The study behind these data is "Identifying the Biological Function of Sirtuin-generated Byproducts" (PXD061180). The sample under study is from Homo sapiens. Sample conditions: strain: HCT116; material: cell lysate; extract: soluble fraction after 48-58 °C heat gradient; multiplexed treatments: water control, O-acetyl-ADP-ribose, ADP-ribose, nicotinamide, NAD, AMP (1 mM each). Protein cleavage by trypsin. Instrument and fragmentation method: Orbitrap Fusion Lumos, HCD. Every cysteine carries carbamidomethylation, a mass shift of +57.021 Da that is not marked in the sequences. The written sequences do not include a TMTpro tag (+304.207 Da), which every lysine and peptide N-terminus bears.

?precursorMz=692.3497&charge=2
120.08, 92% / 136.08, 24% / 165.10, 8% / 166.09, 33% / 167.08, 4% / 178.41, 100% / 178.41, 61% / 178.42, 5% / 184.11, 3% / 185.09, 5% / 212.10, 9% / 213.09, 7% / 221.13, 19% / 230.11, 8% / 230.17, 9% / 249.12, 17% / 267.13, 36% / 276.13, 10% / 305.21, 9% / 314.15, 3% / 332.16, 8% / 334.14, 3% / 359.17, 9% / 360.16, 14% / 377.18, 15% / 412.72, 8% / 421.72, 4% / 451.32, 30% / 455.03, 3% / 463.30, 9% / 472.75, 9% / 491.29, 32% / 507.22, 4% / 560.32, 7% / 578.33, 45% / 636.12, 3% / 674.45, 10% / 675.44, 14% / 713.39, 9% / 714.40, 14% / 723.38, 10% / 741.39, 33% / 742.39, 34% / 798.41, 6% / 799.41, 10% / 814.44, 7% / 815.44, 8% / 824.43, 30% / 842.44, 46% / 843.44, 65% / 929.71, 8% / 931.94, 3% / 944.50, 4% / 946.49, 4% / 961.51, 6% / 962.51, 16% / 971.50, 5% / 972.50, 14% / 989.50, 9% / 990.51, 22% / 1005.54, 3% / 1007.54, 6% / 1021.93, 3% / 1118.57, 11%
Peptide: WSYTFQTF, 0.99
Chemical formula: C62[13C]7H91N11[15N]2O17; Explained intensity: 47%; Cleavages seen: 7 of 7; Protein match: Deoxyguanosine kinase, mitochondrial (DGUOK, Q16854); Location: 106-113; Protein's organism: Homo sapiens; Observed mass: 1382.685 Da
Matched peaks: F immonium = 120.08; Y immonium = 136.08; y1 = 166.09; int. QT-H2O = 212.10; int. QT = 230.11; y2-H2O = 249.12; y2 = 267.13; int. FQ = 276.13; intact tag = 305.21; y3-H2O = 377.18; a1 = 463.30; b1 = 491.29; b2-H2O = 560.32; b2 = 578.33; a3 = 713.39; b3-H2O = 723.38; b3 = 741.39; a4 = 814.44; b4-H2O = 824.43; b4 = 842.44; a5 = 961.51; b5-H2O = 971.50; b5 = 989.50